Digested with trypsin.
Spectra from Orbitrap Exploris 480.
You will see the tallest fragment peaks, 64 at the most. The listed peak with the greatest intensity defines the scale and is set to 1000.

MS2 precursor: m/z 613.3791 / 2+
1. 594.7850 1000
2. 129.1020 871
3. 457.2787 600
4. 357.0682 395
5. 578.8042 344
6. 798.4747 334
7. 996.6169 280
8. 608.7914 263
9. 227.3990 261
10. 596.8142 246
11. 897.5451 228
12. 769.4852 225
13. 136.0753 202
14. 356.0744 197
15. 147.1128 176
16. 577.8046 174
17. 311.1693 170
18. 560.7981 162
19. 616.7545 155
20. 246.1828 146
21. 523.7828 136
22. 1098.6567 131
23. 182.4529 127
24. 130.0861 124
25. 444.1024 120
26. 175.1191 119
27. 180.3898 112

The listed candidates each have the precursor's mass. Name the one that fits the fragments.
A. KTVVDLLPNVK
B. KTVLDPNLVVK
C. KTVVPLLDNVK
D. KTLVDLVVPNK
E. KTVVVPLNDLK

Answer A: KTVVDLLPNVK.

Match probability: 99%
Peak annotations: [(129.1020, "y1-H2O"), (130.0861, "y1-NH3"), (147.1128, "y1"), (246.1828, "y2"), (457.2787, "y4"), (769.4852, "b7"), (798.4747, "y7"), (897.5451, "y8"), (996.6169, "y9")]